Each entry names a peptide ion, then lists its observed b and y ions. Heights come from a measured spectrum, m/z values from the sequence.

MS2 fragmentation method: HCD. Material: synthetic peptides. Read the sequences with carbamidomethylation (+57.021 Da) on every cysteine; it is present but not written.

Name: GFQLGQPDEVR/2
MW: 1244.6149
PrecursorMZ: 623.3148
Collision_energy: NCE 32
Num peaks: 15
175.119 10 y1
205.097 19 b2
274.187 8 y2
308.158 3 y5++
333.156 36 b3
403.230 13 y3
446.240 5 b4
457.241 1 y8++
503.261 4 b5
518.257 2 y4
615.310 73 y5
743.368 11 y6
800.390 100 y7
913.474 50 y8
1041.532 6 y9

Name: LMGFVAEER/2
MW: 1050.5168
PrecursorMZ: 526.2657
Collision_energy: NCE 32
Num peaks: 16
175.119 7 y1
245.132 14 b2
302.153 11 b3
302.158 11 y5++
304.162 13 y2
375.693 1 y6++
404.203 1 y7++
433.204 4 y3
449.222 1 b4
469.724 1 y8++
504.241 21 y4
548.290 1 b5
603.310 24 y5
750.378 9 y6
807.400 100 y7
938.440 17 y8

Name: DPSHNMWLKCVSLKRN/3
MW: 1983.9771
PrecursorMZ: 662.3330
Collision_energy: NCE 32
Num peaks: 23
133.061 86 y1
213.087 21 b2
417.257 16 y3
434.674 14 b7++
437.178 12 b4
438.740 26 y7++
491.216 8 b8++
502.787 24 y8++
551.221 11 b5
559.329 15 y9++
617.373 85 y5
635.279 12 b10++
652.369 23 y10++
682.261 19 b6
716.441 62 y6
717.889 19 y11++
774.911 46 y12++
843.440 38 y13++
876.472 100 y7
886.956 45 y14++
935.482 12 y15++
981.425 26 b8
1004.567 21 y8

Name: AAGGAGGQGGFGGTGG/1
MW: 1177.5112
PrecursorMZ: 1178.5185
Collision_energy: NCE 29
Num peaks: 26
200.103 1 b3
234.108 4 y3
257.124 12 b4
291.130 4 y4
328.162 23 b5
348.151 14 y5
385.183 16 b6
442.204 18 b7
495.220 23 y6
552.241 52 y7
570.263 58 b8
609.263 100 y8
627.284 29 b9
684.306 38 b10
737.321 26 y9
794.343 29 y10
831.374 49 b11
851.364 47 y11
888.396 22 b12
922.401 14 y12
945.417 18 b13
979.423 14 y13
1036.444 51 y14
1046.465 20 b14
1103.486 8 b15
1107.481 5 y15

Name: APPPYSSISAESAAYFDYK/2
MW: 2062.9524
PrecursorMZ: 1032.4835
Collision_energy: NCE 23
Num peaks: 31
147.113 1 y1
169.097 15 b2
266.150 5 b3
310.176 10 y2
363.203 1 b4
425.203 3 y3
526.266 1 b5
572.271 3 y4
613.298 3 b6
700.330 1 b7
735.335 2 y5
806.372 2 y6
813.414 4 b8
877.409 1 y7
900.446 2 b9
948.439 100 y17++
964.441 4 y8
971.483 2 b10
996.965 40 y18++
1093.484 2 y9
1100.526 1 b11
1164.521 2 y10
1251.553 6 y11
1329.632 2 b14
1364.637 1 y12
1451.669 3 y13
1492.695 2 b15
1538.701 2 y14
1754.791 2 b17
1798.817 4 y16
1895.870 10 y17

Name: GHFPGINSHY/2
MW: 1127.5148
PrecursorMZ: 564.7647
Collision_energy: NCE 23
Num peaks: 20
182.081 1 y1
195.088 57 b2
319.140 3 y2
342.156 76 b3
394.190 1 y7++
406.172 1 y3
439.209 1 b4
467.725 5 y8++
474.228 12 b9++
496.230 1 b5
520.215 3 y4
536.254 2 y9++
609.314 2 b6
633.299 1 y5
690.321 4 y6
723.357 1 b7
787.373 100 y7
810.389 2 b8
934.442 41 y8
947.448 1 b9

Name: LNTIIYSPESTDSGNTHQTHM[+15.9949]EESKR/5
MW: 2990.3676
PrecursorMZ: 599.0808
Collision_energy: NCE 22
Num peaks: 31
175.119 2 y1
228.134 12 b2
329.182 11 b3
390.246 2 y3
398.187 2 y6++
442.266 17 b4
467.218 1 y11+++
517.240 1 y8++
524.239 3 y13+++
553.250 17 y14+++
555.350 20 b5
581.269 3 y9++
591.592 24 y15+++
625.275 24 y16+++
649.799 2 y10++
654.285 65 y17+++
697.299 18 y18+++
718.413 16 b6
729.650 100 y19+++
758.661 20 y20+++
785.855 2 y13++
805.445 7 b7
813.016 5 y21+++
829.371 4 y14++
850.710 4 y22+++
886.884 3 y15++
937.408 1 y16++
980.924 4 y17++
1031.541 1 b9
1093.972 1 y19++
1137.488 1 y20++